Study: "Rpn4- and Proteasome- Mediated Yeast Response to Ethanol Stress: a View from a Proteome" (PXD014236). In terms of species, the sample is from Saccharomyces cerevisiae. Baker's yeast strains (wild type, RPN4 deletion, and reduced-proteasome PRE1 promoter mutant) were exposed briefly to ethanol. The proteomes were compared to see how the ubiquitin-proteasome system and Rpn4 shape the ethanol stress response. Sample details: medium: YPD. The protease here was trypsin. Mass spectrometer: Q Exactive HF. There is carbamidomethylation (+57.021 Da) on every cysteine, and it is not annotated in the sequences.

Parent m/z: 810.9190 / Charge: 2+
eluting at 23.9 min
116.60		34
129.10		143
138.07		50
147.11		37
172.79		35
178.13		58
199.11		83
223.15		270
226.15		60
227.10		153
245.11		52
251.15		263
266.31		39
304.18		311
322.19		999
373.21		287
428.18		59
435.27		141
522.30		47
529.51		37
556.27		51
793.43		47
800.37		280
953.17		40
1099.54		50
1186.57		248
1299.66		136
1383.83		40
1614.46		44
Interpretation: ALHISGNKPESNPEK (prob. 90%)
Modified residues: none
Molecular formula: C69H113N21O24
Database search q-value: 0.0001
Protein match: Inactive metallocarboxypeptidase ECM14 (ECM14, P38836)
Protein positions: 158-172
Precursor neutral mass: 1619.823 Da
Order taken from the database: A1-H3, G6-K8, P9-N12, P13-E14
Fragment assignments: b3 = 322.19 | b3-H2O = 304.18 | y3 = 373.21 | y7 = 800.37 | internal-LH-CO = 223.15 | internal-LH = 251.15 | y11 = 1186.57 | internal-PE = 227.10 | y1-H2O = 129.10 | b4 = 435.27 | y12 = 1299.66 | internal-PE-CO = 199.11 | internal-KP = 226.15 | internal-PESN = 428.18 | y5-H2O = 556.27 | y10 = 1099.54 | b5 = 522.30 | y1 = 147.11